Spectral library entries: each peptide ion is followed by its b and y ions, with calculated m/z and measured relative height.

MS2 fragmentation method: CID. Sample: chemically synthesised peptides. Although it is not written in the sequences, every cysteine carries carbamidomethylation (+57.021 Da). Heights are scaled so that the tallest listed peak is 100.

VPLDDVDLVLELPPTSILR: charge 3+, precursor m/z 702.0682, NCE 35
-----
mz:197.128 ab:1 b2+
mz:201.147 ab:1 y3++
mz:288.203 ab:1 y2+
mz:295.187 ab:1 y5++
mz:310.213 ab:1 b3+
mz:343.713 ab:1 y6++
mz:392.240 ab:40 y7++
mz:401.287 ab:1 y3+
mz:425.239 ab:1 b4+
mz:448.782 ab:2 y8++
mz:488.319 ab:1 y4+
mz:513.303 ab:1 y9++
mz:540.266 ab:18 b5+
mz:589.367 ab:3 y5+
mz:619.379 ab:1 y11++
mz:639.335 ab:2 b6+
mz:675.921 ab:1 y12++
mz:686.420 ab:11 y6+
mz:754.362 ab:1 b7+
mz:782.969 ab:2 y14++
mz:783.472 ab:100 y7+
mz:840.483 ab:1 y15++
mz:867.446 ab:5 b8+
mz:896.556 ab:7 y8+
mz:897.996 ab:4 y16++
mz:954.538 ab:2 y17++
mz:966.514 ab:25 b9+
mz:1025.599 ab:2 y9+
mz:1079.598 ab:7 b10+
mz:1138.683 ab:1 y10+
mz:1208.641 ab:40 b11+
mz:1237.751 ab:1 y11+
mz:1321.725 ab:13 b12+
mz:1679.958 ab:1 y15+
mz:1794.985 ab:1 y16+
-----

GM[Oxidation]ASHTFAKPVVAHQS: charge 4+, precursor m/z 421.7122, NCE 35
-----
mz:186.087 ab:1 y3++
mz:205.064 ab:100 b2+
mz:221.606 ab:6 y4++
mz:234.108 ab:22 y2+
mz:250.600 ab:9 b5++
mz:271.140 ab:5 y5++
mz:276.101 ab:20 b3+
mz:289.168 ab:1 y8+++
mz:301.124 ab:11 b6++
mz:363.133 ab:5 b4+
mz:369.201 ab:32 y7++
mz:371.167 ab:10 y3+
mz:410.176 ab:8 b8++
mz:433.248 ab:4 y8++
mz:438.561 ab:3 b13+++
mz:441.239 ab:46 y12+++
mz:442.204 ab:65 y4+
mz:474.224 ab:5 b9++
mz:484.247 ab:57 b14+++
mz:500.192 ab:17 b5+
mz:522.750 ab:42 b10++
mz:526.933 ab:26 b15+++
mz:541.273 ab:40 y5+
mz:542.301 ab:45 y10++
mz:542.940 ab:52 y15+++
mz:572.284 ab:16 b11++
mz:592.825 ab:60 y11++
mz:601.240 ab:4 b6+
mz:621.819 ab:2 b12++
mz:640.341 ab:6 y6+
mz:657.337 ab:32 b13++
mz:661.354 ab:5 y12++
mz:704.870 ab:1 y13++
mz:725.867 ab:9 b14++
mz:737.394 ab:20 y7+
mz:740.389 ab:1 y14++
mz:748.308 ab:1 b7+
mz:819.345 ab:7 b8+
mz:865.489 ab:1 y8+
mz:936.526 ab:1 y9+
mz:947.440 ab:1 b9+
-----

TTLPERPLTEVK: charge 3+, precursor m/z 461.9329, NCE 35
-----
mz:147.113 ab:1 y1+
mz:188.116 ab:1 y3++
mz:203.103 ab:9 b2+
mz:246.181 ab:6 y2+
mz:295.181 ab:1 y5++
mz:316.187 ab:2 b3+
mz:343.708 ab:1 y6++
mz:349.695 ab:1 b6++
mz:375.224 ab:1 y3+
mz:398.222 ab:1 b7++
mz:413.239 ab:1 b4+
mz:421.758 ab:1 y7++
mz:454.764 ab:1 b8++
mz:476.271 ab:1 y4+
mz:486.280 ab:1 y8++
mz:505.287 ab:1 b9++
mz:534.806 ab:98 y9++
mz:542.282 ab:1 b5+
mz:569.809 ab:4 b10++
mz:591.348 ab:100 y10++
mz:619.343 ab:1 b11++
mz:641.872 ab:6 y11++
mz:686.408 ab:1 y6+
mz:698.383 ab:1 b6+
mz:795.436 ab:1 b7+
mz:842.509 ab:1 y7+
mz:908.520 ab:1 b8+
mz:971.552 ab:1 y8+
mz:1138.610 ab:1 b10+
-----

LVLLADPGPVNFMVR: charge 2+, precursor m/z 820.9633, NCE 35
-----
mz:274.187 ab:1 y2+
mz:326.244 ab:5 b3+
mz:405.228 ab:1 y3+
mz:439.328 ab:5 b4+
mz:460.245 ab:1 y8++
mz:508.771 ab:3 y9++
mz:510.365 ab:10 b5+
mz:552.296 ab:2 y4+
mz:566.284 ab:1 y10++
mz:601.803 ab:1 y11++
mz:625.392 ab:39 b6+
mz:658.345 ab:6 y12++
mz:666.339 ab:4 y5+
mz:714.887 ab:13 y13++
mz:722.445 ab:1 b7+
mz:764.421 ab:1 y14++
mz:765.408 ab:1 y6+
mz:779.466 ab:6 b8+
mz:862.460 ab:8 y7+
mz:876.519 ab:1 b9+
mz:919.482 ab:7 y8+
mz:975.587 ab:2 b10+
mz:1016.535 ab:100 y9+
mz:1089.630 ab:2 b11+
mz:1131.562 ab:35 y10+
mz:1202.599 ab:18 y11+
mz:1236.699 ab:2 b12+
mz:1315.683 ab:3 y12+
mz:1367.739 ab:2 b13+
mz:1428.767 ab:1 y13+
mz:1466.808 ab:3 b14+
-----

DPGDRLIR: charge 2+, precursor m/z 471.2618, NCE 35
-----
mz:175.119 ab:1 y1+
mz:213.087 ab:1 b2+
mz:270.108 ab:1 b3+
mz:271.122 ab:1 b5++
mz:279.198 ab:2 y4++
mz:288.203 ab:1 y2+
mz:336.711 ab:1 y5++
mz:365.222 ab:1 y6++
mz:384.206 ab:1 b7++
mz:385.135 ab:1 b4+
mz:401.287 ab:1 y3+
mz:413.748 ab:100 y7++
mz:541.237 ab:1 b5+
mz:557.388 ab:1 y4+
mz:654.321 ab:1 b6+
mz:672.415 ab:1 y5+
mz:729.437 ab:1 y6+
mz:767.405 ab:1 b7+
-----

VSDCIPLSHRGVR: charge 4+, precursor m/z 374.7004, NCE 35
-----
mz:163.108 ab:1 y4+++
mz:166.108 ab:1 y3++
mz:175.119 ab:1 y1+
mz:187.108 ab:2 b2+
mz:237.805 ab:1 y6+++
mz:244.159 ab:1 y4++
mz:274.187 ab:41 y2+
mz:275.500 ab:3 y7+++
mz:302.135 ab:1 b3+
mz:307.851 ab:35 y8+++
mz:312.688 ab:1 y5++
mz:331.209 ab:1 y3+
mz:345.545 ab:1 y9+++
mz:356.204 ab:8 y6++
mz:389.198 ab:1 b10+++
mz:398.889 ab:2 y10+++
mz:408.205 ab:1 b11+++
mz:412.746 ab:6 y7++
mz:437.231 ab:20 y11+++
mz:441.228 ab:1 b12+++
mz:461.272 ab:100 y8++
mz:462.165 ab:74 b4+
mz:466.242 ab:40 y12+++
mz:487.310 ab:1 y4+
mz:505.242 ab:1 b9++
mz:517.815 ab:3 y9++
mz:575.249 ab:4 b5+
mz:583.293 ab:1 b10++
mz:597.830 ab:3 y10++
mz:611.803 ab:1 b11++
mz:624.369 ab:1 y5+
mz:655.343 ab:1 y11++
mz:661.338 ab:1 b12++
mz:672.302 ab:1 b6+
mz:785.386 ab:1 b7+
-----